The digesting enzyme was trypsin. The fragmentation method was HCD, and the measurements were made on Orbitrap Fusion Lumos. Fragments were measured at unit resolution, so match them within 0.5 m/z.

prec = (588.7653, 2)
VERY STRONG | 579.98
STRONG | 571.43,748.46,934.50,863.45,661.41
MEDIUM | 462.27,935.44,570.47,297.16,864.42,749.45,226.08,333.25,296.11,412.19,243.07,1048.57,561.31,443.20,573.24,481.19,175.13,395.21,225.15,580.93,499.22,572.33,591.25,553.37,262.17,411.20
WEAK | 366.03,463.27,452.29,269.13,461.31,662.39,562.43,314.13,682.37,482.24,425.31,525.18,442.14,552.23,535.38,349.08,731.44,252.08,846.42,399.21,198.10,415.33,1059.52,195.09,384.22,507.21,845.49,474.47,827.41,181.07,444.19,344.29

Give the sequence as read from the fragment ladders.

The precursor at m/z 588.7653, charge 2+, has a neutral mass of 1175.516 Da.

Reading the y ions from the C-terminus, with water plus a proton (19.018) as the start:
y1 175.13: +156.11 = R
y2 262.17: +87.04 = S
y3 333.25: +71.08 = A
y4 462.27: +129.02 = E
y6 661.41: +199.14 = perhaps A + K/Q (order unknown)
y7 748.46: +87.05 = S
y8 863.45: +114.99 = D
y9 934.50: +71.05 = A
y10 1048.57: +114.07 = N
Step from the last y ion to MH+: 127.95 = K/Q

From the N-terminus, the b series, with one proton (1.007) as its origin:
b2 243.07: +242.06 = perhaps E + L/I, or K/Q + N (order unknown)
b3 314.13: +71.06 = A

These steps get as far as (K/Q)NADS{199.14}EASR, leaving the gaps open.

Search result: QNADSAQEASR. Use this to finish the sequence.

- AQ: calculated 199.096, observed 199.14
Calculated mass 1175.517 Da; observed 1175.516 Da.

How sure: 99%
Fragment ions:
ion	m/z
y1	175.13
y2	262.17
y3	333.25
y4	462.27
y6	661.41
y7	748.46
y8	863.45
y9	934.50
y10	1048.57
b2	243.07
b3	314.13
y7-NH3	731.44
y8-H2O	845.49
y8-NH3	846.42
b2-H2O	225.15
b2-NH3	226.08
b3-H2O	296.11
b3-NH3	297.16
b4-H2O	411.20
b4-NH3	412.19
b5-NH3	499.22
b8-NH3	827.41
precursor-H2O++	579.98
y4 M+1	463.27
y6 M+1	662.39
y7 M+1	749.45
y8 M+1	864.42
y9 M+1	935.44